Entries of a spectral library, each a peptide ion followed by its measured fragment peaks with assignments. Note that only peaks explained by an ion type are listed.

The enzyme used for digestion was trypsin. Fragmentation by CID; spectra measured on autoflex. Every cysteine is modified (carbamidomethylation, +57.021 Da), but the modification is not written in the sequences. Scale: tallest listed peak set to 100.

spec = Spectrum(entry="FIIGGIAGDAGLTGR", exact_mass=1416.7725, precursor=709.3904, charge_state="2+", ms2={233.16: (25, "a2"), 261.16: (25, "b2"), 333.19: (5, "y3"), 431.26: (4, "b4"), 460.29: (9, "a5"), 488.29: (17, "b5"), 503.29: (13, "y5"), 573.38: (18, "a6"), 574.33: (7, "y6"), 601.37: (20, "b6"), 644.41: (9, "a7"), 672.41: (12, "b7"), 689.36: (14, "y7"), 746.38: (56, "y8"), 817.42: (100, "y9"), 930.50: (9, "y10"), 987.52: (19, "y11"), 1044.54: (84, "y12"), 1157.62: (89, "y13"), 1417.78: (65, "precursor")})
Certainty: 99%